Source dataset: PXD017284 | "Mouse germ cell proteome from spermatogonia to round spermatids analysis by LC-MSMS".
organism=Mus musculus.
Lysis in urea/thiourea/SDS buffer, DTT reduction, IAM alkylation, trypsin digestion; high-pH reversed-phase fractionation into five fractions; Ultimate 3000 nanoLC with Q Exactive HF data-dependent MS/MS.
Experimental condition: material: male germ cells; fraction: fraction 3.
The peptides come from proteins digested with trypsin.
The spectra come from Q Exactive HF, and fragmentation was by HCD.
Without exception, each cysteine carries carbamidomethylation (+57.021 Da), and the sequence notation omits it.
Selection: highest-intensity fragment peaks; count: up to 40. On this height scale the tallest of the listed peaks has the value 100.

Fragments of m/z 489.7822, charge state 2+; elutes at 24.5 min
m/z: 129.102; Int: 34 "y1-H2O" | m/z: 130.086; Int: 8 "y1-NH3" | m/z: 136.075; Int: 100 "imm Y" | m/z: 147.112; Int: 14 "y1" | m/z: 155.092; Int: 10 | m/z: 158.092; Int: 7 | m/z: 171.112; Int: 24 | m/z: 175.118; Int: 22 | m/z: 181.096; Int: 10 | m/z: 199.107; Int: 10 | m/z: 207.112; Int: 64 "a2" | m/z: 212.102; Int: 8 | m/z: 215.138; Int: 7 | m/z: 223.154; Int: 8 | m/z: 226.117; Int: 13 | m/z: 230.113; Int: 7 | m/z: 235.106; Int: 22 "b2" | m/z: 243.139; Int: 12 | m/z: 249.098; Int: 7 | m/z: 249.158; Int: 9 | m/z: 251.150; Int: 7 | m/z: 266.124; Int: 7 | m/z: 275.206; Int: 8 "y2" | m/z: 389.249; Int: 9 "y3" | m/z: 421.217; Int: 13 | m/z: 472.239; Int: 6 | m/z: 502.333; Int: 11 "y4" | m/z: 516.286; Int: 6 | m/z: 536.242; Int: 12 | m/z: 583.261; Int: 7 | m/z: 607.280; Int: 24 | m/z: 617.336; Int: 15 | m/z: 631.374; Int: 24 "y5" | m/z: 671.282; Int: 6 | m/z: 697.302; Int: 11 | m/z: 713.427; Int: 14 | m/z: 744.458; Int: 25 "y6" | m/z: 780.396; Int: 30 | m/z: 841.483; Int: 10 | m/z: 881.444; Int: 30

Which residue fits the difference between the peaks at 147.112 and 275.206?
gap=128.094; residue=lysine (K); residue mass=128.095

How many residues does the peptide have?
Peptide length = 8 residues.

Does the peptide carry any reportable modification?
No, none.

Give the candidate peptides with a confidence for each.
AYIEINKK, secure

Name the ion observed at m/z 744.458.
The peak at m/z 744.458 is y6: the last 6 residues (IEINKK), charge 1+.